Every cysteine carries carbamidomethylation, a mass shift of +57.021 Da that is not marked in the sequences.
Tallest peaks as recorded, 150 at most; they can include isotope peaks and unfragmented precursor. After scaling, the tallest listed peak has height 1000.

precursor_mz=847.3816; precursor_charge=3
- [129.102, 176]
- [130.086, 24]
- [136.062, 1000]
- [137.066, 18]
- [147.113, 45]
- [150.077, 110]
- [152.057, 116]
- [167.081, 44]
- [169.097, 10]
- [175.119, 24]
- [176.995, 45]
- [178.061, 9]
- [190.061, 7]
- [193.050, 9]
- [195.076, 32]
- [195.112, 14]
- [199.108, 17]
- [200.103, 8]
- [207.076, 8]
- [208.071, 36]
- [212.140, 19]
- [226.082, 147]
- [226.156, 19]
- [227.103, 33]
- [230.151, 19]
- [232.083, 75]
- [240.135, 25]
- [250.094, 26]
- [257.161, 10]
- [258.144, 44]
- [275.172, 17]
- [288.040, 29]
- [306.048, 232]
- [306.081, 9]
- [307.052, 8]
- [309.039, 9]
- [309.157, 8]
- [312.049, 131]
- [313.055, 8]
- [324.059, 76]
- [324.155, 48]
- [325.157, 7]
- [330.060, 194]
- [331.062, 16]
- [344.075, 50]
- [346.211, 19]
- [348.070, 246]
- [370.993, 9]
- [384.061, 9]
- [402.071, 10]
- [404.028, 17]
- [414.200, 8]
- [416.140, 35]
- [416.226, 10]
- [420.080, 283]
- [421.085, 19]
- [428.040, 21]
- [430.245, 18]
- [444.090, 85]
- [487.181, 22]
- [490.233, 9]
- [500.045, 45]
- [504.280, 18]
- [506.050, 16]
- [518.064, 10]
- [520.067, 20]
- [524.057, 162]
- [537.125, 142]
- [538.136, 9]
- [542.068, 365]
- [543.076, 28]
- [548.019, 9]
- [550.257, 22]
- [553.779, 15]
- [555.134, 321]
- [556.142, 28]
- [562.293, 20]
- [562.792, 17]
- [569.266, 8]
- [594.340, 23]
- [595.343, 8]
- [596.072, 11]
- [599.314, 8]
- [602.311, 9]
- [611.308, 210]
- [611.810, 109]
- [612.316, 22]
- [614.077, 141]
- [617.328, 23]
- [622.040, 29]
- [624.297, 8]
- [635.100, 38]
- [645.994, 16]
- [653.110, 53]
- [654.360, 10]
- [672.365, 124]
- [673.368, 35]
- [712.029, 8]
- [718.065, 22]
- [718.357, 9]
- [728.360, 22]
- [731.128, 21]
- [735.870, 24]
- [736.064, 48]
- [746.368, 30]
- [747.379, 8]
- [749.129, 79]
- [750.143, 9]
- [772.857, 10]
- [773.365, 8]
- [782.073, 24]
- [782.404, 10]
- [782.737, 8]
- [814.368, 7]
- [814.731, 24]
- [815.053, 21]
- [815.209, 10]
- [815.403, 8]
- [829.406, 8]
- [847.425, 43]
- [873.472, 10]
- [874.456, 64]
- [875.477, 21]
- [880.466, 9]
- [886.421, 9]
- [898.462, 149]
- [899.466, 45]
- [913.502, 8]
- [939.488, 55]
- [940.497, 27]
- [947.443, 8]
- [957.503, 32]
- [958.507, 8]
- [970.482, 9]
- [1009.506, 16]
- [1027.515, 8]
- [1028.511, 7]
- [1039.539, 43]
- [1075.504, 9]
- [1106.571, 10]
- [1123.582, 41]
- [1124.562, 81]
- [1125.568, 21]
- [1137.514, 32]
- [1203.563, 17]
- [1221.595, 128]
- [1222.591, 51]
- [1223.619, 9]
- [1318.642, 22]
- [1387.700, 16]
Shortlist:
1. KTSNSVEKT[Phospho]PS[Phospho]PPEPEPAGTAQK [secure, 99%]
PTMs: phosphorylation on T9 and phosphorylation on S11; Chemical formula: C101H168N28O44P2; Monoisotopic mass: 2539.1244 Da; Precursor error: -0.6 ppm; Intensity explained: 23%; Protein: Brain enriched myelin associated protein 1 (Bcas1, F7BNZ5); Taxon: Mus musculus; Observed mass: 2539.123 Da; Stretches of unproven order: K1-T2, S3-V6, T9-S11, P15-E16, P17-A18, G19-T20
Interpreted peaks:
m/z 611.31: y12++
m/z 129.10: y1-H2O+
m/z 898.46: y9+
m/z 1221.60: y12+
m/z 672.37: y7+
m/z 611.81: y12++ isotope
m/z 1124.56: y11+
m/z 874.46: b8+
m/z 1222.59: y12+ isotope
m/z 899.47: y9+ isotope
m/z 147.11: y1+
m/z 258.14: y2-NH3+
m/z 673.37: y7+ isotope
m/z 957.50: b9-H3PO4+
m/z 746.37: b7+
m/z 814.73: p-H3PO4+++
m/z 130.09: y1-NH3+
m/z 617.33: b6+
m/z 728.36: b7-H2O+
m/z 612.32: y12++ 2nd isotope
m/z 1125.57: y11+ isotope
m/z 212.14: b2-H2O+
m/z 346.21: y3+
m/z 230.15: b2+
m/z 504.28: y5+
m/z 275.17: y2+
m/z 1009.51: y10-H2O+
m/z 1387.70: y14-H3PO4+
m/z 553.78: y11-H2O++
m/z 257.16: y2-H2O+
m/z 772.86: b14-H3PO4++
m/z 654.36: y7-H2O+
m/z 602.31: y12-H2O++
m/z 880.47: y9-H2O+
m/z 414.20: b4-NH3+
m/z 599.31: b6-H2O+
m/z 1027.52: y10+
m/z 773.37: b14-H3PO4++ isotope
m/z 958.51: b9-H3PO4+ isotope
m/z 1028.51: y10+ isotope

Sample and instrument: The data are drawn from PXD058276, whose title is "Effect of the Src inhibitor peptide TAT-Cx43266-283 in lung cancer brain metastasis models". The material is from Mus musculus. Conditions of this sample: extract: phosphopeptides (titanium dioxide enrichment). Protease used: trypsin. Spectrometer: Q Exactive.